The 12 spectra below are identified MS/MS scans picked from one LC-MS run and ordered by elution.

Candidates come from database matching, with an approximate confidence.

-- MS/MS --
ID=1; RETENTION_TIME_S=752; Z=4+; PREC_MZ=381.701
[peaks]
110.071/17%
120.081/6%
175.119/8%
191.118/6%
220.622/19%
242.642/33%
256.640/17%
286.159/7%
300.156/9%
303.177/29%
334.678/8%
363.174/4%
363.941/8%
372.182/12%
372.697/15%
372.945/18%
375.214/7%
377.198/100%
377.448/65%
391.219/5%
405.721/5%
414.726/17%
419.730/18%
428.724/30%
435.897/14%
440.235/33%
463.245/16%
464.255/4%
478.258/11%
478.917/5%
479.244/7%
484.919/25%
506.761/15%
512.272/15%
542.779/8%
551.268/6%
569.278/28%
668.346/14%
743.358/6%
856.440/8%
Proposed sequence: AFRHSSGLVEHQR [almost certain]
Labelled peaks: y1 (175.119), y2 (303.177), y3 (440.235), y3++ (220.622), y4 (569.278), y5 (668.346), y5++ (334.678), y6++ (391.219), y7++ (419.730), y8++ (463.245), y9++ (506.761), y11+++ (435.897), y12+++ (484.919), y12++++ (363.941), b3 (375.214), b4 (512.272), b4++ (256.640), b5++ (300.156), b7 (743.358), b7++ (372.182), b8 (856.440), b8++ (428.724), b9++ (478.258), b10++ (542.779), y4-H2O (551.268), b7-H2O++ (363.174), a2 (191.118), precursor-H2O++++ (377.198), precursor-NH3++++ (377.448), immonium H (110.071), immonium F (120.081)

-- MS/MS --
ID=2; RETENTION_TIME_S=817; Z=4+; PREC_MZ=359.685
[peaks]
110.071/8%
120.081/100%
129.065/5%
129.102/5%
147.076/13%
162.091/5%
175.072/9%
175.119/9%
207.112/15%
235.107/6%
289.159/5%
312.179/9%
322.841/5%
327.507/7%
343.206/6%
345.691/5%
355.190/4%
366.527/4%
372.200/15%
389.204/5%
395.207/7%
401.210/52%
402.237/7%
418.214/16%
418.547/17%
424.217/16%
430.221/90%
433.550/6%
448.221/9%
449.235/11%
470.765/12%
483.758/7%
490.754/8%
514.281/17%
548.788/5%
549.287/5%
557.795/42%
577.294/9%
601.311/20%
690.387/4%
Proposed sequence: FSSSSHLIQHHR [almost certain]
Labelled peaks: y1 (175.119), y2 (312.179), y3 (449.235), y4 (577.294), y5 (690.387), y5++ (345.691), y6++ (402.237), y7++ (470.765), y8++ (514.281), y9++ (557.795), y9+++ (372.200), y10++ (601.311), y10+++ (401.210), b2 (235.107), b8++ (430.221), y9-H2O++ (548.788), y9-NH3++ (549.287), a2 (207.112), int SS-CO (147.076), int SS (175.072), immonium H (110.071), immonium F (120.081)

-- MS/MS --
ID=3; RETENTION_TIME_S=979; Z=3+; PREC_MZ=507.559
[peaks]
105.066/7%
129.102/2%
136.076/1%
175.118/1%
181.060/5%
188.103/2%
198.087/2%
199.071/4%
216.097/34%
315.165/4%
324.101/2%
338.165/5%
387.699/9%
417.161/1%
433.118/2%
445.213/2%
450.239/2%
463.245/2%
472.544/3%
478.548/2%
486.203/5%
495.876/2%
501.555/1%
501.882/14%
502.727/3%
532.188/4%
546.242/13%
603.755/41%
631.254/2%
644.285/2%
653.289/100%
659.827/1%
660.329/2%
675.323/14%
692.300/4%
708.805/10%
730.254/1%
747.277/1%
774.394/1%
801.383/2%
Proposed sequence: SQVDSDDVPDKC[Carbamidomethyl]R [almost certain]
Labelled peaks: y1 (175.118), y3 (463.245), y5 (675.323), y5++ (338.165), y6 (774.394), y6++ (387.699), y7++ (445.213), y8++ (502.727), y9++ (546.242), y10++ (603.755), y11++ (653.289), y12+++ (478.548), b2 (216.097), b3 (315.165), b7 (747.277), y11-H2O++ (644.285), y12-NH3++ (708.805), b2-H2O (198.087), b2-NH3 (199.071), b7-NH3 (730.254), a2 (188.103), precursor-H2O+++ (501.555), precursor-NH3+++ (501.882), int VDSD (417.161), int DSDD (433.118)

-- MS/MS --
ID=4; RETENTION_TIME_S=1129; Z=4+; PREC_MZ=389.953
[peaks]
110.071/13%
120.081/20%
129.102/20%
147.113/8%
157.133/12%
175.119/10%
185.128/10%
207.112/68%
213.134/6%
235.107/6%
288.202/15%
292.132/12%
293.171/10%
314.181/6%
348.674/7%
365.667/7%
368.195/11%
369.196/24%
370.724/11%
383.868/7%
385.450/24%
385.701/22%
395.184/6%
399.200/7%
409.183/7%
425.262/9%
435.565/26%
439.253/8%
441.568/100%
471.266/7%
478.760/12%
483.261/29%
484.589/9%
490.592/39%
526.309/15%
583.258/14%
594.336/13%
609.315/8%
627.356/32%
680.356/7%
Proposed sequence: SFSRSDHLTTHIR [almost certain]
Labelled peaks: y1 (175.119), y2 (288.202), y3 (425.262), y3++ (213.134), y4 (526.309), y5 (627.356), y5++ (314.181), y6++ (370.724), y7++ (439.253), y7+++ (293.171), y11+++ (441.568), y12+++ (490.592), y12++++ (368.195), b2 (235.107), b7++ (409.183), a2 (207.112), precursor-H2O++++ (385.450), precursor-NH3++++ (385.701), immonium H (110.071), immonium F (120.081)

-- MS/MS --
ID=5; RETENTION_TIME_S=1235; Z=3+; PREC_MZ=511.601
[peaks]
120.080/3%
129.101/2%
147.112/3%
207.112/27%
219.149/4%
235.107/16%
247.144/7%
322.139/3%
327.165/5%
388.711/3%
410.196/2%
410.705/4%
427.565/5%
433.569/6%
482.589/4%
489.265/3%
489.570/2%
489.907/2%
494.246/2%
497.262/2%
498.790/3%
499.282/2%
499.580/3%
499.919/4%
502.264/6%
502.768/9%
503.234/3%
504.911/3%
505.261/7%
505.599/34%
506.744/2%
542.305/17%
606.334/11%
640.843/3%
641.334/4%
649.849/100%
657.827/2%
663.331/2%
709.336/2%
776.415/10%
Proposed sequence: SFSQSSSLIQHRR [highly likely]
Labelled peaks: y8++ (498.790), y9++ (542.305), y10++ (606.334), y11++ (649.849), y11+++ (433.569), y12+++ (482.589), b2 (235.107), b3 (322.139), y11-H2O++ (640.843), y11-NH3++ (641.334), a2 (207.112), precursor-H2O+++ (505.599), immonium F (120.080)

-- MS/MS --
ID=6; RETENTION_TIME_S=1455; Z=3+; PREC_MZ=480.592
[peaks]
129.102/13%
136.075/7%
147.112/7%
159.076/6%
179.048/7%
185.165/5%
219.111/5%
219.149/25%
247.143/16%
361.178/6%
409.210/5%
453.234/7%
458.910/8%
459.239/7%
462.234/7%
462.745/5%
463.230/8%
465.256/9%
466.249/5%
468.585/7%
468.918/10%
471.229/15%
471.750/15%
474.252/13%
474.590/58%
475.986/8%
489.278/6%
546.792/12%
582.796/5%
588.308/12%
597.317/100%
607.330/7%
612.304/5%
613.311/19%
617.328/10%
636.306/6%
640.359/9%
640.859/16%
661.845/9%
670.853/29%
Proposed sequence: VFTYSSTLTRHK [highly likely]
Labelled peaks: y1 (147.112), y8++ (465.256), y9++ (546.792), y10++ (597.317), y11++ (670.853), b2 (247.143), y1-H2O (129.102), y10-H2O++ (588.308), y11-H2O++ (661.845), a2 (219.149), precursor-H2O+++ (474.590), immonium Y (136.075)

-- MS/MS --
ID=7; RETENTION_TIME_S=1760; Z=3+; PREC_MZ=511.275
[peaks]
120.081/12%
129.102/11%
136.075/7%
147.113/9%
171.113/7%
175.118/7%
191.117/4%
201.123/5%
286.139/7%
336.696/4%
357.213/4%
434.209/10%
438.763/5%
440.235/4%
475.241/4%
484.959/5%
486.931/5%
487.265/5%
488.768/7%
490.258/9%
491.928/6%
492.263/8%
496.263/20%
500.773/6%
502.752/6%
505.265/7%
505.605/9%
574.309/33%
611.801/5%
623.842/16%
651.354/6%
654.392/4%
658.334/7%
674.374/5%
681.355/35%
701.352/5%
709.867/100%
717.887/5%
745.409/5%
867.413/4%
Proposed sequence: IGDVFNGRYHVVR [almost certain]
Labelled peaks: y1 (175.118), y8++ (500.773), y9++ (574.309), y10++ (623.842), y11++ (681.355), y12++ (709.867), b2 (171.113), b3 (286.139), y8-NH3++ (492.263), y12-NH3++ (701.352), b9-H2O++ (502.752), int FNGR (475.241), immonium F (120.081), immonium Y (136.075)

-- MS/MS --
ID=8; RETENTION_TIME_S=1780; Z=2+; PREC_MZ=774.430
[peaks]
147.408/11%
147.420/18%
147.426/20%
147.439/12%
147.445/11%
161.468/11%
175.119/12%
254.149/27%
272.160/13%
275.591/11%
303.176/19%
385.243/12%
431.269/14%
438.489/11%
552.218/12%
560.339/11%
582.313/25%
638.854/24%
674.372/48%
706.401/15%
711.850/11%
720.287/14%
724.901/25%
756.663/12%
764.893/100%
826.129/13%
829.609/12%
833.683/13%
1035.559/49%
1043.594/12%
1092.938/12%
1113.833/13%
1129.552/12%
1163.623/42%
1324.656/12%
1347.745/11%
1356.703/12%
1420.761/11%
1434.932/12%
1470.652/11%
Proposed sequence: VTAIQTEVFQKQR [almost certain]
Labelled peaks: y1 (175.119), y2 (303.176), y3 (431.269), y5 (706.401), y8 (1035.559), y9 (1163.623), y9++ (582.313), y10++ (638.854), y11 (1347.745), y11++ (674.372), y12++ (724.901), b3 (272.160), b4 (385.243), b3-H2O (254.149), b12-NH3 (1356.703)

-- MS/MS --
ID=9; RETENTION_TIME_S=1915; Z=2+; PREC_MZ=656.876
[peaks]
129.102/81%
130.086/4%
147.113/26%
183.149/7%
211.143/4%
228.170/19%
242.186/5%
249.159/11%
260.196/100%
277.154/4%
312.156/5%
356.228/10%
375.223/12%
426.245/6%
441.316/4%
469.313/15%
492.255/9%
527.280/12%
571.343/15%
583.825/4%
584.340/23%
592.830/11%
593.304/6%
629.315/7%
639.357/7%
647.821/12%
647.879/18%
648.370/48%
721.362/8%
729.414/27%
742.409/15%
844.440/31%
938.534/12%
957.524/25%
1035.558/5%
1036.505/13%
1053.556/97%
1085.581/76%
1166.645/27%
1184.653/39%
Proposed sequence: KVGALDASPVDLK [almost certain]
Labelled peaks: y1 (147.113), y2 (260.196), y3 (375.223), y5 (571.343), y7 (729.414), y8 (844.440), y9 (957.524), y11 (1085.581), y12 (1184.653), y12++ (592.830), b2 (228.170), b4 (356.228), b5 (469.313), b6 (584.340), b8 (742.409), b10 (938.534), b11 (1053.556), b11++ (527.280), b12 (1166.645), b12++ (583.825), y1-H2O (129.102), y1-NH3 (130.086), y2-H2O (242.186), b2-NH3 (211.143), a5 (441.316), int PVD (312.156)

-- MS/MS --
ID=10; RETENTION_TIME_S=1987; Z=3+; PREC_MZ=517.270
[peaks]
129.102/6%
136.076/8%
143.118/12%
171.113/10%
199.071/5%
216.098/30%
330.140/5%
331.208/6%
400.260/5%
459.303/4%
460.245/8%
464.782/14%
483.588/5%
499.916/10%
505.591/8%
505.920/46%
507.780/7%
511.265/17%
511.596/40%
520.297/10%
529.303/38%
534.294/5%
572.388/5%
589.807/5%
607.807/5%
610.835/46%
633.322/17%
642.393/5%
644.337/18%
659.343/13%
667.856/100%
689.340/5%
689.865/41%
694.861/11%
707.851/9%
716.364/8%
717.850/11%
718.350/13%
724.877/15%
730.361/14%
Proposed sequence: TNNYEENILKGVR [almost certain]
Labelled peaks: y3 (331.208), y4 (459.303), y5 (572.388), y7++ (400.260), y8++ (464.782), y9++ (529.303), y10++ (610.835), y11++ (667.856), y12++ (724.877), y12+++ (483.588), b2 (216.098), b3 (330.140), y9-H2O++ (520.297), y11-NH3++ (659.343), y12-NH3++ (716.364), b2-NH3 (199.071), precursor-H2O+++ (511.265), precursor-NH3+++ (511.596), immonium Y (136.076)

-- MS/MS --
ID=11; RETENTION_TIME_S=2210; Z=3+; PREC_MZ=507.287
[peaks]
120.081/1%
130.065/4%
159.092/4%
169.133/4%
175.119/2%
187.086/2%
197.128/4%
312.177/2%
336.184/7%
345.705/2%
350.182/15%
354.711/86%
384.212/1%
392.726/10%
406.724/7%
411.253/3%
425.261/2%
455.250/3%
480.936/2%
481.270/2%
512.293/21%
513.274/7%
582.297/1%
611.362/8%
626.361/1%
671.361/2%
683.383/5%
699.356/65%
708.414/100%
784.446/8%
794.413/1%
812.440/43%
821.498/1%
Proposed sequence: AREGVWIPVSLHR [almost certain]
Labelled peaks: y1 (175.119), y2 (312.177), y3 (425.261), y4 (512.293), y5 (611.362), y6 (708.414), y6++ (354.711), y7 (821.498), y7++ (411.253), b5 (513.274), b6 (699.356), b6++ (350.182), b7 (812.440), b7++ (406.724), b8++ (455.250), y6-H2O++ (345.705), a6 (671.361), a7 (784.446), int PV-CO (169.133), int PV (197.128), immonium W (159.092)

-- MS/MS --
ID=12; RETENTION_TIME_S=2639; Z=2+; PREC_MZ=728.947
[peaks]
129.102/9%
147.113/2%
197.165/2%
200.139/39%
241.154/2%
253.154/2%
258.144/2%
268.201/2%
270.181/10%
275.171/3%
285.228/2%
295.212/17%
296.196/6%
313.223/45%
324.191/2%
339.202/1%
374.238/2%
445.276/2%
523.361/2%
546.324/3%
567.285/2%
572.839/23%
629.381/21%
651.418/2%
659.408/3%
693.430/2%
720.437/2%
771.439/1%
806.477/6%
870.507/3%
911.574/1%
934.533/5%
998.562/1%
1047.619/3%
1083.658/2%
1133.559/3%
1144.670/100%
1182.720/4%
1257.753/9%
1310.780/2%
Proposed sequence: AKIPLQFLTAVQK [almost certain]
Labelled peaks: y1 (147.113), y2 (275.171), y3 (374.238), y4 (445.276), y5 (546.324), y6 (659.408), y7 (806.477), y8 (934.533), y9 (1047.619), y10 (1144.670), y10++ (572.839), y11 (1257.753), y11++ (629.381), y12++ (693.430), b2 (200.139), b3 (313.223), b5 (523.361), b6 (651.418), b8 (911.574), b10 (1083.658), b11 (1182.720), b12 (1310.780), y1-H2O (129.102), y2-NH3 (258.144), b3-H2O (295.212), b3-NH3 (296.196), a3 (285.228), precursor-NH3++ (720.437), int PLQ (339.202)

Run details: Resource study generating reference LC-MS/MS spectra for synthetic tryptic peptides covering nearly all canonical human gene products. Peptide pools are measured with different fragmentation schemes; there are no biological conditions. MS2 fragmentation method: HCD. Material: synthetic peptides.